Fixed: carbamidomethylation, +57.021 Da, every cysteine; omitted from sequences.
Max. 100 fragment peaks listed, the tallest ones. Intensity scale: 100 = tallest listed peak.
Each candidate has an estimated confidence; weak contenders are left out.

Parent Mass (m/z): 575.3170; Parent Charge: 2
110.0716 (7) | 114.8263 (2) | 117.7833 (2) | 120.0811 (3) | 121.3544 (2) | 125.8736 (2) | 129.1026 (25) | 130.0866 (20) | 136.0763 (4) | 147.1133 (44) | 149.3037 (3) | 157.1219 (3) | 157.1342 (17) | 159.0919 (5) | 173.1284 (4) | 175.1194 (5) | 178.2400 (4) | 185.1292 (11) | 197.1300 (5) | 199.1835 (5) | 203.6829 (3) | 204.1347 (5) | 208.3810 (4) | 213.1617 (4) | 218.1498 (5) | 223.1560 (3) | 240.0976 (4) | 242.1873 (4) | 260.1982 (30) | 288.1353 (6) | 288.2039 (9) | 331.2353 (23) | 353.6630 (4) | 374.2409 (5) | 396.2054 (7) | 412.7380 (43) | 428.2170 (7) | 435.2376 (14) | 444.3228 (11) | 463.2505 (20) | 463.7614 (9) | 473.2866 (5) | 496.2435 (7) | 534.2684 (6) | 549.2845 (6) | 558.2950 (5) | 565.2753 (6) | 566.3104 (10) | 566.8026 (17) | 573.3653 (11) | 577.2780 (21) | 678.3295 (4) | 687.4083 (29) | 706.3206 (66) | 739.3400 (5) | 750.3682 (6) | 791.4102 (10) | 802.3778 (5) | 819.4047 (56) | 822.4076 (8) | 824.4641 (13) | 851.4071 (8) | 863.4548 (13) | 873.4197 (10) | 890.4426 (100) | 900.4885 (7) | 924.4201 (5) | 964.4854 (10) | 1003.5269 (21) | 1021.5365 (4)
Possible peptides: {"[Gln->pyro-Glu]-QLTHNEIALK": "almost certain, 99%"}
Molecular formula: C51H84N14O16
Monoisotopic mass: 1148.6190 Da
Error: +0.4 ppm
Source protein: Intermediate filament protein ifc-2 (ifc-2, Q21067)
Residues: 200-209
Species: Caenorhabditis elegans
Residues whose order the peaks leave open: Q1-T3
Matched peaks: H immonium 110.0716, y1-H2O 129.1026, y1-NH3 130.0866, y1 147.1133, internal-IA-CO 157.1342, internal-IA 185.1292, a2 197.1300, y2-H2O 242.1873, y2 260.1982, y3 331.2353, b6^2+ 353.6630, y7^2+ 412.7380, internal-NEIA 428.2170, y4 444.3228, a5 549.2845, precursor-H2O^2+ 566.3104, precursor-NH3^2+ 566.8026, y5 573.3653, b5 577.2780, a6 678.3295, y6 687.4083, b6 706.3206, a7 791.4102, b7-NH3 802.3778, b7 819.4047, y7 824.4641, b8-NH3 873.4197, b8 890.4426, b9 1003.5269

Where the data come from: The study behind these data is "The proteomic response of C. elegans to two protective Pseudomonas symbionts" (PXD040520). Sample source (organism): Caenorhabditis elegans. Conditions of this sample: material: whole body; genotype: wild type; treatment: Pseudomonas lurida MYb11; time: 12 h post L4 (young adult); medium: peptone-free medium plates. Enzymatic digestion was performed using trypsin. Which instrument and fragmentation? Orbitrap Fusion Lumos and HCD.